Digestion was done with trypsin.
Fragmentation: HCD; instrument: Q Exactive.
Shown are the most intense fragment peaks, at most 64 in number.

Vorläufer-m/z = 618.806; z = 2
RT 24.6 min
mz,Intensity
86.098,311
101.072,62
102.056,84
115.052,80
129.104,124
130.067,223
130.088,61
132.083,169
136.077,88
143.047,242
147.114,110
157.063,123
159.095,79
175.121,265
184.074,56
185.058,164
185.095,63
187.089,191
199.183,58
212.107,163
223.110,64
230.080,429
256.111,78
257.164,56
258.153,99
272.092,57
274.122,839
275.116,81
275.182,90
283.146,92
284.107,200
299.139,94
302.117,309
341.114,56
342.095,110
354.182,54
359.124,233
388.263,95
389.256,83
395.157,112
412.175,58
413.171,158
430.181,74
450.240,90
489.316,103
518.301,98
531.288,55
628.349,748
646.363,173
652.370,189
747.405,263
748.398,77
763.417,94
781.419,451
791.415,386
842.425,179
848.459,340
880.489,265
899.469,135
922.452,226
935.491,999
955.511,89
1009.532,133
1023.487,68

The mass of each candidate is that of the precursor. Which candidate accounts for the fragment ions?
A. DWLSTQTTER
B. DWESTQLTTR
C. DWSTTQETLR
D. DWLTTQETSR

DWSTTQETLR, choice C.

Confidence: very high, 99%
Fragment ions:
m/z 86.098: imm. L/I
m/z 101.072: imm. Q
m/z 102.056: imm. E
m/z 159.095: imm. W
m/z 175.121: y1
m/z 274.122: a2
m/z 284.107: b2-18
m/z 302.117: b2
m/z 389.256: y3
m/z 518.301: y4
m/z 628.349: y5-18
m/z 646.363: y5
m/z 747.405: y6
m/z 848.459: y7
m/z 935.491: y8